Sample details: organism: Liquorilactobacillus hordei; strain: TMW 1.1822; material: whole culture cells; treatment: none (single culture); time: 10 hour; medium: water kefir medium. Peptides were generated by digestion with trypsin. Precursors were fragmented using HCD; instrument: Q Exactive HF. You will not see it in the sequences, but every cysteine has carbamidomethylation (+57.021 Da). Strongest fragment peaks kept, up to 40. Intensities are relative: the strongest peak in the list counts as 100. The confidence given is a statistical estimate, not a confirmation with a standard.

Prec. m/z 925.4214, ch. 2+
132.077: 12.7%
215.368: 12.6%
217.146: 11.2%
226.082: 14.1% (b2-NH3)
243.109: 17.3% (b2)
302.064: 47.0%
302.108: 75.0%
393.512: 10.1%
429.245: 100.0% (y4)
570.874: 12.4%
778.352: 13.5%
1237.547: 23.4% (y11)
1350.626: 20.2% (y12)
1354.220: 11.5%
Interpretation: NQQEIDASWYADPANK, probability 0.90
PTMs: none | Chemical formula: C80H116N22O29 | Calculated mass: 1848.8279 Da | Backbone bonds with an ion: 4 of 15 | Protein: Citrate lyase alpha chain (BSQ49_11220, A0A3S6QRG6) | Observed mass: 1848.828 Da | Order not fixed by the main ion series: N1-Q2, Q3-E4, D6-D12, P13-K16